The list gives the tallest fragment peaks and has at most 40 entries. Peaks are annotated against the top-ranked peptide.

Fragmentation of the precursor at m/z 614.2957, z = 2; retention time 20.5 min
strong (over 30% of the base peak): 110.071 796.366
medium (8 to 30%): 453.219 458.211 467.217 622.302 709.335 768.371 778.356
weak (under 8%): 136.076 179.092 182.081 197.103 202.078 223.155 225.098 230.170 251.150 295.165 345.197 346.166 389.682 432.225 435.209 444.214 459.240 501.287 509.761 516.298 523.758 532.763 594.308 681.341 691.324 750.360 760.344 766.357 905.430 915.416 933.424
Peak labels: y1+ +Y (182.081) | y2+ +L (295.165) | y3+ +H (432.225) | b1+ +(+229.16)-D (345.197) | b2+ +N (459.240) | b3+ +Y (622.302) | b4+ +S (709.335) | b5+ +S (796.366) | b6+ +H (933.424) | b6++ (467.217) | b7++ +L (523.758) | b4-H2O+ (691.324) | b5-H2O+ (778.356) | b6-H2O+ (915.416) | b6-H2O++ (458.211) | a3+ (594.308) | a4+ (681.341) | a5+ (768.371) | a6+ (905.430) | internal SH-CO (197.103) | internal HL-CO (223.155) | internal SH (225.098) | internal HL (251.150) | H immonium (110.071) | Y immonium (136.076) | tag ion (230.170)
Likeliest peptide: (+229.16)-DNYSSHLY (confident, 99%)
Chemical formula: C52[13C]4H79N12[15N]O18; Mass error: -0.2 ppm; Explained intensity: 84%; Neutral mass: 1226.577 Da

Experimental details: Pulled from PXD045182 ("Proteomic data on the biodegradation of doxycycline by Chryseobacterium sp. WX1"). Sampled organism(s): Chryseobacterium sp. P567. Sample details: strain: WX1; material: cells; time: 24 h; medium: doxycycline degradation medium. Digestion: trypsin. Instrument used: Orbitrap Exploris 480. Fragmentation used: HCD.